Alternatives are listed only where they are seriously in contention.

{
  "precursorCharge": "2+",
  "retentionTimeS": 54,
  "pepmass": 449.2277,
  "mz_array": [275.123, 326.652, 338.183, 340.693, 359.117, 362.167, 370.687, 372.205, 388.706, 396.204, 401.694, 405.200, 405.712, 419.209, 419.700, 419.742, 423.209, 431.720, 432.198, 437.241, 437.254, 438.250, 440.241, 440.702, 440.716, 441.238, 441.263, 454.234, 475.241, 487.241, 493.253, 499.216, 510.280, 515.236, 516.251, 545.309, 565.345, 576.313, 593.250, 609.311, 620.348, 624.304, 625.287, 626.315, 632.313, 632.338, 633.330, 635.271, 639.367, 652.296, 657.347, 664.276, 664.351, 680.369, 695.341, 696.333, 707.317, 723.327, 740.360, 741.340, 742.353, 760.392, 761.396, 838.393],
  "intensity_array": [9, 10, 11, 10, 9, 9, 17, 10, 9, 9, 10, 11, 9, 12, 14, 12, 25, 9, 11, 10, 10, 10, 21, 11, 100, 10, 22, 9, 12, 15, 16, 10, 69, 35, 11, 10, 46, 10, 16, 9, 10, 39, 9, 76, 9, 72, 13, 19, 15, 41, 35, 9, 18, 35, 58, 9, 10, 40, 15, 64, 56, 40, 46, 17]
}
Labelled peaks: [(440.24, "y4"), (626.32, "y5"), (741.34, "y6"), (515.24, "b4"), (652.30, "b5"), (326.65, "b5^2+"), (723.33, "b6"), (362.17, "b6^2+"), (423.21, "y4-NH3"), (635.27, "b5-NH3"), (487.24, "a4"), (624.30, "a5"), (695.34, "a6"), (440.72, "precursor-NH3^2+")]
Peptide candidates:
  RDWGHAR - 99%
Chemical formula: C38H56N16O10
Calculated monoisotopic mass: 896.4365 Da
Precursor mass error: +4.8 ppm
Matched intensity: 39%
Cleavages seen: 6 of 6
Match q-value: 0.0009
Order taken from the database: none

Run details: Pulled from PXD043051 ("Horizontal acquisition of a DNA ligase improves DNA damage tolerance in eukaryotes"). Organism of origin: Adineta vaga. Sample details: material: whole animal soluble protein extract. Proteins were proteolysed with trypsin. Analysis was carried out on timsTOF Pro.